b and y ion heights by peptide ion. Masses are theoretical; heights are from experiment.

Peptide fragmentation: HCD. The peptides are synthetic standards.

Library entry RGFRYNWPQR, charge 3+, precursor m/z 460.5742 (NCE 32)
175.119 65 y1
200.619 9 y3 2+
214.130 1 b2
259.153 17 b4 2+
293.658 2 y4 2+
303.178 8 y2
340.685 2 b5 2+
361.198 7 b3
397.706 25 b6 2+
400.230 100 y3
490.746 40 b7 2+
510.262 1 y7 2+
539.273 14 b8 2+
583.796 8 y8 2+
586.310 24 y4
603.302 51 b9 2+
612.307 74 y9 2+
680.363 3 b5
700.353 12 y5
794.406 3 b6
863.416 13 y6

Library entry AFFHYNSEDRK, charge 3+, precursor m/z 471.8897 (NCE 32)
147.113 3 y1
152.111 13 y2 2+
209.624 4 y3 2+
219.113 21 b2
252.124 1 b4 2+
274.145 2 y4 2+
303.214 26 y2
317.661 8 y5 2+
366.181 1 b3
374.683 2 y6 2+
390.677 1 b6 2+
418.241 26 y3
434.193 1 b7 2+
456.215 10 y7 2+
498.714 1 b8 2+
503.240 4 b4
524.744 100 y8 2+
547.283 12 y4
598.278 51 y9 2+
634.315 17 y5
666.303 2 b5
671.812 20 y10 2+
748.358 29 y6
780.346 2 b6
867.378 1 b7
911.422 59 y7
996.421 1 b8
1048.481 5 y8
1111.448 1 b9
1195.549 1 y9

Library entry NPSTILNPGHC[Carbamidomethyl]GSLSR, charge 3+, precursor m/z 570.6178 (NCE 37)
175.119 8 y1
212.103 16 b2
262.151 3 y2
375.235 2 y3
400.183 3 b4
408.693 35 y7 2+
437.203 19 y8 2+
485.730 100 y9 2+
519.289 21 y5
542.751 20 y10 2+
599.293 12 y11 2+
655.835 3 y12 2+
679.319 43 y6
749.875 3 y14 2+
816.378 19 y7
873.400 18 y8
970.452 62 y9
1084.495 17 y10
1197.579 7 y11

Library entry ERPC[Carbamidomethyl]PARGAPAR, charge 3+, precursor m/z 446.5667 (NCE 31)
175.119 36 y1
286.151 13 b2
343.209 8 y3
398.233 19 y8 2+
434.216 13 b7 2+
471.267 17 y5
478.248 15 y9 2+
498.246 20 b9 2+
526.775 100 y10 2+
543.234 17 b4
582.291 30 b11 2+